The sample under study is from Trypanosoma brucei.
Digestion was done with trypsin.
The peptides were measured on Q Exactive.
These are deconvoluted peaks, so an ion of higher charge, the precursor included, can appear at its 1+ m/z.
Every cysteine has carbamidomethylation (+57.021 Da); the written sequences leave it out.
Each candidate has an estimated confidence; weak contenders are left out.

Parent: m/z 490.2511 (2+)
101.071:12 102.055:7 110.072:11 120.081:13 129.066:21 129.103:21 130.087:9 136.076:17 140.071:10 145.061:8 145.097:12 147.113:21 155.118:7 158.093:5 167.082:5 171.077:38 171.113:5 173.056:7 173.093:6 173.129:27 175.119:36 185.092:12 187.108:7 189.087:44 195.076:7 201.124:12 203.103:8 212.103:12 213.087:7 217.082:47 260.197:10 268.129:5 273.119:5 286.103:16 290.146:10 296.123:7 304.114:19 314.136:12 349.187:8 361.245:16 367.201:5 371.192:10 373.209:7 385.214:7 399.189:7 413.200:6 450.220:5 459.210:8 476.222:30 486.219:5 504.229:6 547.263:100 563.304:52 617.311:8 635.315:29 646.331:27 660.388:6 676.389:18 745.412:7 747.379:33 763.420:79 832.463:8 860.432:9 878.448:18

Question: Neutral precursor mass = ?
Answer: It comes to 978.488 Da, via (m/z − 1.00728) × 2.

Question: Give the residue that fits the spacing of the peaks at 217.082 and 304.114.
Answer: Gap of 87.032 observed, consistent with residue mass 87.032 for serine (S).

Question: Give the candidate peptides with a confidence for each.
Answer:
1) TDSLSDTLK (confidence 99%)

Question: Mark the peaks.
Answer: 129.103 (y1-H2O) | 130.087 (y1-NH3) | 147.113 (y1) | 189.087 (a2) | 217.082 (b2) | 260.197 (y2) | 286.103 (b3-H2O) | 304.114 (b3) | 361.245 (y3) | 373.209 (y7-H2O 2+) | 399.189 (b4-H2O) | 486.219 (b5-H2O) | 504.229 (b5) | 563.304 (y5) | 676.389 (y6) | 745.412 (y7-H2O) | 763.420 (y7) | 860.432 (y8-H2O) | 878.448 (y8)

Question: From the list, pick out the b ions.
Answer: b2, b3 and b5.

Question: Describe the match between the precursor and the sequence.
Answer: That is an error of +0.7 ppm, since the calculated m/z is 490.2508.